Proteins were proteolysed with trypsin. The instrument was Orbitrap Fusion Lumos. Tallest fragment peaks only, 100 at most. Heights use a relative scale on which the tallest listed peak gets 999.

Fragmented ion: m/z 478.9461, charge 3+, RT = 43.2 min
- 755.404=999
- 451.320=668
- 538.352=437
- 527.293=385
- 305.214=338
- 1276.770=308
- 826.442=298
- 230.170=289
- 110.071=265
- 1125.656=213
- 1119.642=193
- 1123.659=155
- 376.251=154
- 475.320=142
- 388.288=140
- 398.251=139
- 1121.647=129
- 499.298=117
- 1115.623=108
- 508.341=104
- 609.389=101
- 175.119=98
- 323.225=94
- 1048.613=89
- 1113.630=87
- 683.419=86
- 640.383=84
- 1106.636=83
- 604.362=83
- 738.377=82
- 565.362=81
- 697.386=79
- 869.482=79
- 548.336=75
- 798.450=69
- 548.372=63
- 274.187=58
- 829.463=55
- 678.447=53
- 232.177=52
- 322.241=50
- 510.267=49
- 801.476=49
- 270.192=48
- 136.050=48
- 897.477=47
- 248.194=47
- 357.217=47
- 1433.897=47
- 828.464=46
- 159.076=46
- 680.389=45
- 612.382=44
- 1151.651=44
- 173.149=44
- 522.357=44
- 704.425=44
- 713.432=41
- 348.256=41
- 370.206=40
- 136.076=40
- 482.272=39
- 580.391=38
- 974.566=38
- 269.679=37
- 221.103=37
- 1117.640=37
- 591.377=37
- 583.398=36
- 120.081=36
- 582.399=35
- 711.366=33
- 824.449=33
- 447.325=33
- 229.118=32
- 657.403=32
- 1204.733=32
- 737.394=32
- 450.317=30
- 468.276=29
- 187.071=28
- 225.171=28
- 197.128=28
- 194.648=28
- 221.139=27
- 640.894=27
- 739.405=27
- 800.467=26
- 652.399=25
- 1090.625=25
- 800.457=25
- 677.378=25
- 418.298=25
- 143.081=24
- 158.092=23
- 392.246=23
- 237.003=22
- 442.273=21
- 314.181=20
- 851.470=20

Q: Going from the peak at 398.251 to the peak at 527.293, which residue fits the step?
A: With a residue mass of 129.043, glutamate (E) matches the gap of 129.042.

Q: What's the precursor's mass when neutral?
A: The m/z less the proton mass (1.00728), all multiplied by 3, is 1433.816 Da.

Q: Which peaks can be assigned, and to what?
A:
451.320	y1 +K[+304.2071]
538.352	y2 +S
269.679	y2(2+)
609.389	y3 +A
270.192	b2 +RL
398.251	b3 +Q
527.293	b4 +E
640.383	b5 +L
755.404	b6 +D
826.442	b7 +A
897.477	b8 +A
591.377	y3-18
510.267	b4-17
737.394	b6-18
738.377	b6-17
499.298	a4
612.382	a5
798.450	a7
869.482	a8
305.214	tag ion

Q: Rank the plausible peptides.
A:
1. RLQELDAASK[+304.2071] 0.99

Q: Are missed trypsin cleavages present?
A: 1 missed, following R1.

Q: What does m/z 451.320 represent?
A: Ion y1 is the peak at m/z 451.320: the last residue (K), charge 1+.

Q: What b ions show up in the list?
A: b2, b3, b4, b5, b6, b7 and b8.

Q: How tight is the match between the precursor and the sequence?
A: The calculated m/z equals 478.9460; accordingly, the error equals +0.1 ppm.